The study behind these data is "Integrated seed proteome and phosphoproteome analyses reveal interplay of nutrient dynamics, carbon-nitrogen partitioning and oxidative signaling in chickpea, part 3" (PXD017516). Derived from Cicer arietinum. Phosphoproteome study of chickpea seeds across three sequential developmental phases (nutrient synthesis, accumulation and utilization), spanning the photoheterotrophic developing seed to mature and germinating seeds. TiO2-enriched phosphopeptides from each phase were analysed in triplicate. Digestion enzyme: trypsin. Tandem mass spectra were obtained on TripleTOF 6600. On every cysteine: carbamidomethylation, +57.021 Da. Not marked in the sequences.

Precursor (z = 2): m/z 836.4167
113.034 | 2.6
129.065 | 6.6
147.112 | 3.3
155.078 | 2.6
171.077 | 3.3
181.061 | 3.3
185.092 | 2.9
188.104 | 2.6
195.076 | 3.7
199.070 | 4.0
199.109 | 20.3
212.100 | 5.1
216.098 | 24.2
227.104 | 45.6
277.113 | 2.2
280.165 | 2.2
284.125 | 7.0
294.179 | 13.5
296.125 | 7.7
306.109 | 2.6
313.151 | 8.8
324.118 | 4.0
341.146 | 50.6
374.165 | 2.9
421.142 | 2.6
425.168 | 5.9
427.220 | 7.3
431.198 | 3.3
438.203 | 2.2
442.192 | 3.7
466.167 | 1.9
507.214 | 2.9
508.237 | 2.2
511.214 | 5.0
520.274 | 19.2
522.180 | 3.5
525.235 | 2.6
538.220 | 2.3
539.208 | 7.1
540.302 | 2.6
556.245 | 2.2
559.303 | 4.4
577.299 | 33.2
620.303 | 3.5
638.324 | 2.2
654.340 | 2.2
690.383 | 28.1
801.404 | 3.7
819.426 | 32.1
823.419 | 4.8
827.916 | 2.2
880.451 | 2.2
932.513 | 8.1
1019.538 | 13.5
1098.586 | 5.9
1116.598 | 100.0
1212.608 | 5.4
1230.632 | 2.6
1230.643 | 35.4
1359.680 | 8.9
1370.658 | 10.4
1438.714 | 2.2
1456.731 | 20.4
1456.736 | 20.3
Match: TNPENPSIELGPEFK, 99%
Mods: none
Calculated mass: 1670.8152 Da
Precursor error: +2.2 ppm
Cleavages seen: 12 of 14
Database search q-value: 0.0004
Order taken from the database: T1-N2, P12-E13
Interpreted peaks:
113.034 | 2.6 <unknown>
129.065 | 6.6 <unknown>
147.112 | 3.3 <y1>
155.078 | 2.6 <unknown>
171.077 | 3.3 <unknown>
181.061 | 3.3 <unknown>
185.092 | 2.9 <internal PS>
188.104 | 2.6 <a2>
195.076 | 3.7 <unknown>
199.070 | 4.0 <b2-NH3>
199.109 | 20.3 <internal PE-CO>
212.100 | 5.1 <unknown>
216.098 | 24.2 <b2>
227.104 | 45.6 <internal PE>
277.113 | 2.2 <unknown>
280.165 | 2.2 <unknown>
284.125 | 7.0 <internal GPE>
294.179 | 13.5 <y2>
296.125 | 7.7 <b3-NH3>
306.109 | 2.6 <unknown>
313.151 | 8.8 <b3>
324.118 | 4.0 <unknown>
341.146 | 50.6 <internal NPE>
374.165 | 2.9 <unknown>
421.142 | 2.6 <unknown>
425.168 | 5.9 <b4-NH3>
427.220 | 7.3 <internal PSIE>
431.198 | 3.3 <unknown>
438.203 | 2.2 <unknown>
442.192 | 3.7 <b4>
466.167 | 1.9 <unknown>
507.214 | 2.9 <unknown>
508.237 | 2.2 <unknown>
511.214 | 5.0 <unknown>
520.274 | 19.2 <y4>
522.180 | 3.5 <unknown>
525.235 | 2.6 <unknown>
538.220 | 2.3 <b5-H2O>
539.208 | 7.1 <b5-NH3>
540.302 | 2.6 <internal PSIEL>
556.245 | 2.2 <b5>
559.303 | 4.4 <unknown>
577.299 | 33.2 <y5>
620.303 | 3.5 <unknown>
638.324 | 2.2 <unknown>
654.340 | 2.2 <unknown>
690.383 | 28.1 <y6>
801.404 | 3.7 <y7-H2O>
819.426 | 32.1 <y7>
823.419 | 4.8 <unknown>
827.916 | 2.2 <p-NH3++>
880.451 | 2.2 <unknown>
932.513 | 8.1 <y8>
1019.538 | 13.5 <y9>
1098.586 | 5.9 <y10-H2O>
1116.598 | 100.0 <y10>
1212.608 | 5.4 <y11-H2O>
1230.632 | 2.6 <y11>
1230.643 | 35.4 <unknown>
1359.680 | 8.9 <y12>
1370.658 | 10.4 <unknown>
1438.714 | 2.2 <y13-H2O>
1456.731 | 20.4 <y13>
1456.736 | 20.3 <unknown>